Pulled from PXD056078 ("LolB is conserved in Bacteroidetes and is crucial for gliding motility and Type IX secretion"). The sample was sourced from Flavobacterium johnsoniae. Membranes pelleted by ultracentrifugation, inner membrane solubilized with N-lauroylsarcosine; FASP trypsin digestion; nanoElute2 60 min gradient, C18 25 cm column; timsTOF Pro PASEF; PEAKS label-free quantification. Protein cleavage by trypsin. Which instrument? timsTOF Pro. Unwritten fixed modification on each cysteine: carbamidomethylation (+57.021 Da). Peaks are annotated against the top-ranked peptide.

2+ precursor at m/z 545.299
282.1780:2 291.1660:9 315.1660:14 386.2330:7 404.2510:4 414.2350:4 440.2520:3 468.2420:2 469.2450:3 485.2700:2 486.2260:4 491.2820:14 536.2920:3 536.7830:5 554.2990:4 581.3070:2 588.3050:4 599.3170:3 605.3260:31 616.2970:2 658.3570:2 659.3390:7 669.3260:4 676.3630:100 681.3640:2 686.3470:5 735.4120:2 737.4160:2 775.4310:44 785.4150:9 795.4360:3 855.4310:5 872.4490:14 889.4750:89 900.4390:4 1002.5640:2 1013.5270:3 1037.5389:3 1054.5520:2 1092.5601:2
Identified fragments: 291.1660 y3, 404.2510 y4, 491.2820 y5, 605.3260 y6, 676.3630 y7, 775.4310 y8, 889.4750 y9, 1002.5640 y10, 315.1660 b3, 414.2350 b4, 485.2700 b5, 599.3170 b6, 686.3470 b7, 588.3050 y6-NH3, 658.3570 y7-H2O, 659.3390 y7-NH3, 872.4490 y9-NH3, 468.2420 b5-NH3, 581.3070 b6-H2O, 669.3260 b7-NH3, 536.2920 p-H2O++, 536.7830 p-NH3++
Likeliest peptide: SLNVANSLSGK
ID confidence: 99%
PTMs: none
Formula: C45H80N14O17
Calculated mass: 1088.5826 Da
Bond coverage: 8 of 10
Protein match: SusC/RagA family TonB-linked outer membrane protein (BKM63_11320, A0A1J7CKU4)
Position in protein: 137-147
Species: Flavobacterium johnsoniae
Order not fixed by the main ion series: S9-K11